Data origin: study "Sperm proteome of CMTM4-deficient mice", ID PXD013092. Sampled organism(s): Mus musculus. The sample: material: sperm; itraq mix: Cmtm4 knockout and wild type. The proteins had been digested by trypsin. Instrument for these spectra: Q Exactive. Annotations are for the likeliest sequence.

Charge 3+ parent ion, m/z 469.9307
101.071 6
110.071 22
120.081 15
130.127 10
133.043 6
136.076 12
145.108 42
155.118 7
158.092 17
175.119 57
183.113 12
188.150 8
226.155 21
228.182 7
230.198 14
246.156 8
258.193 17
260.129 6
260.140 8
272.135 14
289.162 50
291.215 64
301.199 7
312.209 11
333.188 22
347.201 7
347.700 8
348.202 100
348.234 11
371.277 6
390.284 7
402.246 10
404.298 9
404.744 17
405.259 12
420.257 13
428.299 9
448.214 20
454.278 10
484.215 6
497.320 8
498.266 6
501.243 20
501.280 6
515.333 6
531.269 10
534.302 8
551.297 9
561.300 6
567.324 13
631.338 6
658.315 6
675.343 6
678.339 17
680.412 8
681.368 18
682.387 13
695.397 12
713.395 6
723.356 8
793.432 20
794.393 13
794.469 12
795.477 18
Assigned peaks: y1 +R 175.119 | y2 +N 289.162 | y4 +PD 501.243 | y6 +LV 713.395 | b3 +[iTRAQ4plex]-YK[iTRAQ4plex]D 695.397 | b3^2 348.202 | b4^2 +L 404.744 | b5^2 +V 454.278 | y1-17 158.092 | y2-17 272.135 | y4-17 484.215 | Imm-Y 136.076 | cleaved tag 145.108
Best match: [iTRAQ4plex]-YK[iTRAQ4plex]DLVPDNR (0.99)
Mods: an iTRAQ 4-plex tag on the N-terminus and an iTRAQ 4-plex tag on K2; Molecular formula: C57[13C]6H102N16[15N]2O18; Error: -4.2 ppm; Cleavages seen: 5 of 8; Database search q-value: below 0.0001; Protein's organism: Mus musculus; Observed mass: 1406.770 Da; Order not shown by the fragments: Y1-D3, P6-D7